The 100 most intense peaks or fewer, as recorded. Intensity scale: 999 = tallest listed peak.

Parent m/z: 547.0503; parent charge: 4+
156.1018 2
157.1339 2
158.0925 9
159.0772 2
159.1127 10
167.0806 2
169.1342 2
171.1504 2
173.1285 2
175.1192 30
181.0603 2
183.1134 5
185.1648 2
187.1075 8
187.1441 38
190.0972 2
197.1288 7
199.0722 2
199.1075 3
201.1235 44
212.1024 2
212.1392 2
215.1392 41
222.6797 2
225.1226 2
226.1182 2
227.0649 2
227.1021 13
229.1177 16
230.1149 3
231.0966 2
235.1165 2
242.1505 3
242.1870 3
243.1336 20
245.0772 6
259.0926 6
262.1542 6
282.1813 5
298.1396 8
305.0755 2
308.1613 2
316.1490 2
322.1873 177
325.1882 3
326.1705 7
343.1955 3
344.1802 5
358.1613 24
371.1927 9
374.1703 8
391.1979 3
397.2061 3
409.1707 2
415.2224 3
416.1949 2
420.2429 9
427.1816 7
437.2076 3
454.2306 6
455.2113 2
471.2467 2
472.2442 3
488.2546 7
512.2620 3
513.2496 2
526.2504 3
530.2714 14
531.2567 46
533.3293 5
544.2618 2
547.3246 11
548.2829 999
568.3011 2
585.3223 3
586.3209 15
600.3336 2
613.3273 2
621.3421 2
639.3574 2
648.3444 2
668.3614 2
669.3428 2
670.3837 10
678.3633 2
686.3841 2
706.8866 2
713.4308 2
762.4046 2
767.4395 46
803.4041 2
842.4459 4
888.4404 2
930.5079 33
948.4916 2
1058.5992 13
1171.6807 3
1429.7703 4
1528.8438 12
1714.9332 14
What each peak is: 420.2429 y4, 533.3293 y5, 670.3837 y6, 767.4395 y7, 930.5079 y8, 1058.5992 y9, 1171.6807 y10, 1429.7703 y12, 1528.8438 y13, 1714.9332 y15, 648.3444 y17 3+, 243.1336 b2, 358.1613 b3, 471.2467 b4, 225.1226 b2-H2O, 215.1392 a2, 298.1396 int DIS-H2O, 316.1490 int DIS
Matches: {"LEDISVVEELKYPHLSSVK": 0.99}
Mods: none; Formula: C99H161N23O32; Theoretical neutral mass: 2184.1678 Da; Error: +2.0 ppm; Matched intensity: 13%; Taxon: Verticillium dahliae; Residues whose order the peaks leave open: L1-E2, S5-V6, S16-K19

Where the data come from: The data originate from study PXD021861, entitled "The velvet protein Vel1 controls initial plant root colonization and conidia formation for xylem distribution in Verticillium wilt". The sample under study is from Verticillium dahliae JR2. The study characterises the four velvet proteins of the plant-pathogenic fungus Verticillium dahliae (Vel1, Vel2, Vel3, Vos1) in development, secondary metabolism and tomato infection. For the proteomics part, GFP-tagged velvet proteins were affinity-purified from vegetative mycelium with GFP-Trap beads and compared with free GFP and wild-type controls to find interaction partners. Experimental condition: strain: JR2; material: mycelium; medium: potato dextrose medium; time: 72 h growth; extract: GFP-Trap affinity pull-down. Proteolysis was carried out with trypsin. The peptides were measured on Q Exactive HF. Charge deconvolution was applied to those fragments whose charge was readable.